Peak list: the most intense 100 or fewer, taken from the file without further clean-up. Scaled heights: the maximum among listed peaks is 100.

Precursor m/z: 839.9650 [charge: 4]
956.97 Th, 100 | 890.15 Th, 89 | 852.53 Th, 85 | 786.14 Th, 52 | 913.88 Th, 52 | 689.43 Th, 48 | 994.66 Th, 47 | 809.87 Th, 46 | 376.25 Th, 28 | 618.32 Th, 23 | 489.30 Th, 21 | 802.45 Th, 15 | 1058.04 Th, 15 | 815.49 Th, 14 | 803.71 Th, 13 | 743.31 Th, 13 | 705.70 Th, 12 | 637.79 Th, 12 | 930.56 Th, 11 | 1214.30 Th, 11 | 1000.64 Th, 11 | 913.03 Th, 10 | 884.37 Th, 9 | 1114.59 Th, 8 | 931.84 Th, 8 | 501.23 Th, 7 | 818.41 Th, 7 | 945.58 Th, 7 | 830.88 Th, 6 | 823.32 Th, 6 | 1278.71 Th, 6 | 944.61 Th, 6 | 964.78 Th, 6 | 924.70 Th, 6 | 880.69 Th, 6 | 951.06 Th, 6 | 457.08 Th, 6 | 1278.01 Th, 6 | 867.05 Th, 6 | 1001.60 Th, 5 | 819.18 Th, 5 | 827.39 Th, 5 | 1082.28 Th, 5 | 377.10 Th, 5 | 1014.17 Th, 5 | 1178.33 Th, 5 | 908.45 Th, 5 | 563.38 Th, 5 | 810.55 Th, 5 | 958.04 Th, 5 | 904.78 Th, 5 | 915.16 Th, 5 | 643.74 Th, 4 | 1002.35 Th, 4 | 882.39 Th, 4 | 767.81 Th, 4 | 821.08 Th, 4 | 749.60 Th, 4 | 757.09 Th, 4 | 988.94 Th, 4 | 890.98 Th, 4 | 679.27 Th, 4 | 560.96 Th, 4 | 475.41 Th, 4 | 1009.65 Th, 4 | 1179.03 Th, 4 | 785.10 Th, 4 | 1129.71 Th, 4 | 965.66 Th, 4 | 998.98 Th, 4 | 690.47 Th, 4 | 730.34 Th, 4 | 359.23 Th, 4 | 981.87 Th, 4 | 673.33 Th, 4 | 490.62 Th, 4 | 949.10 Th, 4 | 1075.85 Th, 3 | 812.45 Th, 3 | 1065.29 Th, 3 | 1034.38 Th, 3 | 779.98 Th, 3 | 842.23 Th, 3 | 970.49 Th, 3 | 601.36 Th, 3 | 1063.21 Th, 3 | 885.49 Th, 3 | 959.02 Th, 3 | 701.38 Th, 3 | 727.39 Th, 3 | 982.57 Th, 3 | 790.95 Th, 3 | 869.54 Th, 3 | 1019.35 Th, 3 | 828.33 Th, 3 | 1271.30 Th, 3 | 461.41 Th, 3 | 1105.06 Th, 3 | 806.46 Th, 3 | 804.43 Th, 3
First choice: [+229.1629]-K[+229.1629]LEGDASDFHEQIADLQAQIAELK[+229.1629]
Match confidence: 99%
Other possibilities: n/a
Formula: C140[13C]12H245N34[15N]3O47
Monoisotopic mass: 3355.8232 Da
Explained intensity: 67%
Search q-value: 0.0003
From protein: Myosin-11 (MYH11, P35749)
Organism: Homo sapiens
Neutral mass: 3355.831 Da
Fragment ions: 956.97 is b22^3, 890.15 is b20^3, 852.53 is b19^3, 786.14 is y19^3 or b17^3, 913.88 is b21^3, 689.43 is y4, 994.66 is b23^3, 809.87 is b18^3, 376.25 is y1, 618.32 is y3, 489.30 is y2, 802.45 is y5, 1058.04 is b15^2, 743.31 is b16^3, 705.70 is b15^3, 637.79 is b8^2, 930.56 is y6, 1214.30 is b18^2, 1000.64 is b14^2, 1114.59 is b16^2, 377.10 is y1 13C, 1129.71 is y8, 690.47 is y4 13C, 359.23 is y1-NH3, 812.45 is b3-NH3, 601.36 is y3-NH3, 869.54 is b4-NH3

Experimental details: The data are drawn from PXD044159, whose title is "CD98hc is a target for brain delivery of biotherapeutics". Species: Homo sapiens. Protease used: trypsin. For these measurements the instrument was Orbitrap Fusion and fragmentation was done by CID. Fragments were measured at unit resolution, so match them within 0.5 m/z.